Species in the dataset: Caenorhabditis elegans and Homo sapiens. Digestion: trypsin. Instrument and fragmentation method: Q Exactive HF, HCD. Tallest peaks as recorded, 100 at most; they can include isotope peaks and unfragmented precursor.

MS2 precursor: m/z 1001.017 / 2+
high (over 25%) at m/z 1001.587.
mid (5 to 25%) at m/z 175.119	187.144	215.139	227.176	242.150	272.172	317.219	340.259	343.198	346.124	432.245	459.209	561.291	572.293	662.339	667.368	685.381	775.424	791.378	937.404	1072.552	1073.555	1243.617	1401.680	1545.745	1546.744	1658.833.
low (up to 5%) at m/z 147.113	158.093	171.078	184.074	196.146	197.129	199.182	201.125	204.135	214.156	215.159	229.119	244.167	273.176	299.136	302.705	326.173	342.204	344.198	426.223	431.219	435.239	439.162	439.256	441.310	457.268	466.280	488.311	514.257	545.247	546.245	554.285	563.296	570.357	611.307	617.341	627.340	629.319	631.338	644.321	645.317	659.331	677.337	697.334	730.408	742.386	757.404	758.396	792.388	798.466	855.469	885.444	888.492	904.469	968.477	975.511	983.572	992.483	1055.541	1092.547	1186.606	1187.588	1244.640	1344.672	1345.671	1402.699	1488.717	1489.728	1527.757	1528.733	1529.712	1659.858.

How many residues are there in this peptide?
Residue count: 19.

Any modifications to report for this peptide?
None.

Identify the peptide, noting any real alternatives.
TLQIGSGTGNPAINNQYPR (0.99)

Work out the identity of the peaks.
| m/z | ion |
|---|---|
| 158.093 | y1-NH3 |
| 175.119 | y1 |
| 187.144 | a2 |
| 197.129 | b2-H2O |
| 214.156 | int LQ-CO |
| 215.139 | b2 |
| 215.159 | int LQ-CO isotope |
| 242.150 | int LQ |
| 272.172 | y2 |
| 273.176 | y2 isotope |
| 326.173 | b3-NH3 |
| 343.198 | b3 |
| 344.198 | b3 isotope |
| 435.239 | y3 |
| 439.256 | b4-NH3 |
| 563.296 | y4 |
| 677.337 | y5 |
| 730.408 | a8 |
| 758.396 | b8 |
| 791.378 | y6 |
| 792.388 | y6 isotope |
| 885.444 | y17-NH3++ |
| 904.469 | y7 |
| 975.511 | y8 |
| 992.483 | precursor-NH3++ |
| 1055.541 | y9-NH3 |
| 1072.552 | y9 |
| 1073.555 | y9 isotope |
| 1186.606 | y10 |
| 1243.617 | y11 |
| 1344.672 | y12 |
| 1345.671 | y12 isotope |
| 1401.680 | y13 |
| 1488.717 | y14 |
| 1489.728 | y14 isotope |
| 1527.757 | y15-H2O |
| 1528.733 | y15-NH3 |
| 1545.745 | y15 |
| 1546.744 | y15 isotope |
| 1658.833 | y16 |